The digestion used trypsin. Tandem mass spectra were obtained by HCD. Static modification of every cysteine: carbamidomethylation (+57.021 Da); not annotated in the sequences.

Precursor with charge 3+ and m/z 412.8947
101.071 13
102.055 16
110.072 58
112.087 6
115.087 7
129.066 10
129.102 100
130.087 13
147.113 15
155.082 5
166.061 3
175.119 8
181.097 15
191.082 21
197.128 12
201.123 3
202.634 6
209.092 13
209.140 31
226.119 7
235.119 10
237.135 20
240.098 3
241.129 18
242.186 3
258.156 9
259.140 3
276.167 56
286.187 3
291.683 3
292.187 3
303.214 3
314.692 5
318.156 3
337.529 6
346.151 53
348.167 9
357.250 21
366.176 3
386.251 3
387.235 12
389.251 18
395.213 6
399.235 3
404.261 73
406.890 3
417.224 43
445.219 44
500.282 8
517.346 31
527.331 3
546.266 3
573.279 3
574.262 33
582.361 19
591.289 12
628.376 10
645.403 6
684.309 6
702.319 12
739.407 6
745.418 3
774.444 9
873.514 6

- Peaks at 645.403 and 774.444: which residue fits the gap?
  The spacing comes out at 129.041. That corresponds to glutamate (E), residue mass 129.043.

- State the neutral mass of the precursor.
  M = (m/z − 1.00728) × 3 = 1235.662 Da.

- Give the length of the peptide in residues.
  10 residues.

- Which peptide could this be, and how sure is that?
  EPHVEQITRK
Conf.: 99%
Runners-up: -

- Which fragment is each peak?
  - y1-H2O, 129.102
- y3, 404.261
- immonium H, 110.072
- b3-H2O, 346.151
- b4-H2O, 445.219
- b5-H2O, 574.262
- y4, 517.346
- HV-CO internal, 209.140
- HV internal, 237.135
- a1, 102.055
- y1, 147.113
- b2-H2O, 209.092
- immonium Q, 101.071
- y1-NH3, 130.087
- PHVEQ internal, 591.289
- y3-NH3, 387.235
- b6-H2O, 702.319
- PH internal, 235.119
- y5-NH3, 628.376
- TR internal, 258.156
- y6, 774.444
- HVE-H2O internal, 348.167
- y8^3, 337.529
- y7, 873.514
- y5, 645.403
- immonium R-NH3, 112.087
- y3^2, 202.634
- y5-NH3^2, 314.692
- y2-NH3, 286.187
- y3-H2O, 386.251
- y2, 303.214
- HVE internal, 366.176
- parent-H2O^3, 406.890